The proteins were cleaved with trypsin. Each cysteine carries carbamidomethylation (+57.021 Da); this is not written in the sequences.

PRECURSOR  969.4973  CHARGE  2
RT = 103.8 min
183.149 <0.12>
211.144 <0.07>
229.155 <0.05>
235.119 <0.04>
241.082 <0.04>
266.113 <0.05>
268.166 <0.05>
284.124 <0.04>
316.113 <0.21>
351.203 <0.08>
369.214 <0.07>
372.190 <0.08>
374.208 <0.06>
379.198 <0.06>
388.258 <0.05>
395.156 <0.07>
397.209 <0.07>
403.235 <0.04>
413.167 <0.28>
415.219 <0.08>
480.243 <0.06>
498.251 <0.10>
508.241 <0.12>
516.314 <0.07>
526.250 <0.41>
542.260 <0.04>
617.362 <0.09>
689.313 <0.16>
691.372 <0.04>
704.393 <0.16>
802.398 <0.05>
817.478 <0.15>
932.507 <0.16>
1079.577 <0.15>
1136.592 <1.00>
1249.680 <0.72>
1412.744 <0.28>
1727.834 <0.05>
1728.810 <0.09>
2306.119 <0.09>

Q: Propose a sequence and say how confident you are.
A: (ac)-SEGPLYLGFDLSTQQLK [near certain]

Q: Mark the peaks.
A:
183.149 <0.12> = internal-PL-CO
211.144 <0.07> = internal-PL
229.155 <0.05> = unassigned
235.119 <0.04> = unassigned
241.082 <0.04> = b_2-H2O
266.113 <0.05> = internal-EGP-H2O
268.166 <0.05> = internal-GPL
284.124 <0.04> = internal-EGP
316.113 <0.21> = b_3
351.203 <0.08> = unassigned
369.214 <0.07> = unassigned
372.190 <0.08> = unassigned
374.208 <0.06> = internal-PLY
379.198 <0.06> = unassigned
388.258 <0.05> = y_3
395.156 <0.07> = b_4-H2O
397.209 <0.07> = internal-EGPL
403.235 <0.04> = unassigned
413.167 <0.28> = b_4
415.219 <0.08> = unassigned
480.243 <0.06> = unassigned
498.251 <0.10> = unassigned
508.241 <0.12> = b_5-H2O
516.314 <0.07> = y_4
526.250 <0.41> = b_5
542.260 <0.04> = unassigned
617.362 <0.09> = y_5
689.313 <0.16> = b_6
691.372 <0.04> = unassigned
704.393 <0.16> = y_6
802.398 <0.05> = b_7
817.478 <0.15> = y_7
932.507 <0.16> = y_8
1079.577 <0.15> = y_9
1136.592 <1.00> = y_10
1249.680 <0.72> = y_11
1412.744 <0.28> = y_12
1727.834 <0.05> = unassigned
1728.810 <0.09> = unassigned
2306.119 <0.09> = unassigned

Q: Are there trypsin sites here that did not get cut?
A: Zero missed sites.

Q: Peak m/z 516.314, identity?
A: The ion y_4 accounts for m/z 516.314: the last 4 residues (QQLK), charge 1+.